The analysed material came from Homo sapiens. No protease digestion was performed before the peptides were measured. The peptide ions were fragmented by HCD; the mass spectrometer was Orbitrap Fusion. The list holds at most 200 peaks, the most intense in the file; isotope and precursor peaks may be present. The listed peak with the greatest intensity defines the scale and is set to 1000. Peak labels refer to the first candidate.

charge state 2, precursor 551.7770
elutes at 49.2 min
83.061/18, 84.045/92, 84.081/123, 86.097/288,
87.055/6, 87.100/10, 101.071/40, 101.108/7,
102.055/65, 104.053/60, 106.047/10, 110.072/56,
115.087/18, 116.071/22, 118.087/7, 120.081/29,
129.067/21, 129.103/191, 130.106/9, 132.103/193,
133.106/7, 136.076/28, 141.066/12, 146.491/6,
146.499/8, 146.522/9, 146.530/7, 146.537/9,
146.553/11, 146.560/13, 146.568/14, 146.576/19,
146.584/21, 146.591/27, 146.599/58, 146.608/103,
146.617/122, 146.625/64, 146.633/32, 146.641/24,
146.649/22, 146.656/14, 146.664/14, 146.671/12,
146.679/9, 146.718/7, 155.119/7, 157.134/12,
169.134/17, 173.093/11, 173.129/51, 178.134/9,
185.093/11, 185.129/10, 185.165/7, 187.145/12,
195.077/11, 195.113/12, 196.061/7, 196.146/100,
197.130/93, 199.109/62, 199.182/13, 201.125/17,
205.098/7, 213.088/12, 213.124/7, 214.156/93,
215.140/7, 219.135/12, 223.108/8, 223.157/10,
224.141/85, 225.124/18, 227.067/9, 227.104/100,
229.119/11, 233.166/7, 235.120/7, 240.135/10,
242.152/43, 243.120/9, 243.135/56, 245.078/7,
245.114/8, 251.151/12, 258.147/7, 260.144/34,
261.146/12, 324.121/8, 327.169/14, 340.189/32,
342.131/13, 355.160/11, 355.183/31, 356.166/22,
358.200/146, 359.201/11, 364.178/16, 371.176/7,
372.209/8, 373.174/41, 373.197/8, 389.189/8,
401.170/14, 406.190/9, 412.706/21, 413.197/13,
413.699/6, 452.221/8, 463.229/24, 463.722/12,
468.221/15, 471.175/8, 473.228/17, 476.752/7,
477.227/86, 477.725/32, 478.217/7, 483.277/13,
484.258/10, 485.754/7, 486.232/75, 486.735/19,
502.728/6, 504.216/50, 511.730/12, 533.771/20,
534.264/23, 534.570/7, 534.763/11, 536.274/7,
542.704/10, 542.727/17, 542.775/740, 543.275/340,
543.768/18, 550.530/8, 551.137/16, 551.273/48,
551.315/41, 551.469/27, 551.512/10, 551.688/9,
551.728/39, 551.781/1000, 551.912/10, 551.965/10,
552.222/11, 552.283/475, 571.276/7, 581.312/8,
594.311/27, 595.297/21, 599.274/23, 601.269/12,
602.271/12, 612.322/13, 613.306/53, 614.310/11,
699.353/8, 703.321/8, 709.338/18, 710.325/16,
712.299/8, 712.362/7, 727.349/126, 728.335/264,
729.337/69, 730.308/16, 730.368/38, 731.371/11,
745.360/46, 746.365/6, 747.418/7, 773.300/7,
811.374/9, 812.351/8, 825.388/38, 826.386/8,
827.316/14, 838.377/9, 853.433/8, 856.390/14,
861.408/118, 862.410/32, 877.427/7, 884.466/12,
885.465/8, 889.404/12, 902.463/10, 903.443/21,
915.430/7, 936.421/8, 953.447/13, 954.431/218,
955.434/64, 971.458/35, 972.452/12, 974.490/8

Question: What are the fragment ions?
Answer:
ion	m/z
y1 +L	132.10
y3 +PE	358.20
y4 +D	473.23
y5 +E	602.27
y6 +K	730.37
y7 +M	861.41
y8 +L	974.49
b2 +QL	242.15
b3 +M	373.20
b4(2+) +K	251.15
b6 +ED	745.36
b8 +PE	971.46
b8(2+)	486.23
y2-18	243.14
y3-18	340.19
y6-18	712.36
b2-18	224.14
b2-17	225.12
b3-18	355.18
b3-17	356.17
b4-18	483.28
b4-17	484.26
b5-18	612.32
b5-17	613.31
b6-18	727.35
b6-17	728.34
b6-18(2+)	364.18
b7-17	825.39
b7-18(2+)	412.71
b7-17(2+)	413.20
b8-18	953.45
b8-17	954.43
b8-18(2+)	477.23
a1	101.07
a2	214.16
precursor-18(2+)	542.78
precursor(2+)	551.78
int. DP-28	185.09
int. PE-28	199.11
int. DP	213.09
int. ED-18	227.07
int. PE	227.10
int. KE-18	240.14
int. ED	245.08
int. KE	258.15
int. MK	260.14
int. EDP-18	324.12
int. EDP	342.13
int. MKE-18	371.18
int. KED	373.17
int. MKE	389.19
int. EDPE	471.18
int. MKED	504.22
immonium E-18	84.05
immonium K-17	84.08
immonium L/I	86.10
immonium K	101.11
immonium E	102.06
immonium M	104.05
immonium L/I M+1	87.10
y1 M+1	133.11
int. MK M+1	261.15
y3 M+1	359.20
b7-17(2+) M+1	413.70
b8-18(2+) M+1	477.73
b8(2+) M+1	486.74
precursor-18(2+) M+1	543.28
b5-17 M+1	614.31
b6-17 M+1	729.34
y6 M+1	731.37
b6 M+1	746.37
b7-17 M+1	826.39
y7 M+1	862.41
b8-17 M+1	955.43

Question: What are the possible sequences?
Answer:
1. QLMKEDPEL (99%)